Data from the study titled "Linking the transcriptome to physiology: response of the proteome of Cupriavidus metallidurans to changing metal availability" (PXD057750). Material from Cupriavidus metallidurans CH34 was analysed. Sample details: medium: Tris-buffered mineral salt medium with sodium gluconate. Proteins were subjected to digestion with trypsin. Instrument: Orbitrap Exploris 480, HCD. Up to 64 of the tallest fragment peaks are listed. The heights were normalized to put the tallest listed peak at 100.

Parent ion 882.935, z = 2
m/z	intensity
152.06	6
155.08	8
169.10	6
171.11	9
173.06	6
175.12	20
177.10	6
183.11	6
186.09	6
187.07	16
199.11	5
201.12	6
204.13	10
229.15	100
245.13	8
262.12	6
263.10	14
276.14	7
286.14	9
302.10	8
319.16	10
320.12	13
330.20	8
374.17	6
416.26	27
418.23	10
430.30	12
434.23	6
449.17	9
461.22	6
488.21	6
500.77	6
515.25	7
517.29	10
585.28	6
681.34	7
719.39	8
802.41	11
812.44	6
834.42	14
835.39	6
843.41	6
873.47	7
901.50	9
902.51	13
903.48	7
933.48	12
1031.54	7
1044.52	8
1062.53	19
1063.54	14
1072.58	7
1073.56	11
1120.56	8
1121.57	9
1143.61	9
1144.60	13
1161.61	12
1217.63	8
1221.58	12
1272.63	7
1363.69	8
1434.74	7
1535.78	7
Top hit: FDGEVSVEGNTLVVN[Deamidated]GK
Assignment confidence: very high
Other contenders: none close
PTMs: deamidation on N15 | Explained intensity: 15% | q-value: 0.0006 | Organism: Cupriavidus metallidurans
Fragment assignments: 204.13: y2; 319.16: y3; 418.23: y4; 517.29: y5; 902.51: y9; 1031.54: y10; 1217.63: y12; 263.10: b2; 320.12: b3; 449.17: b4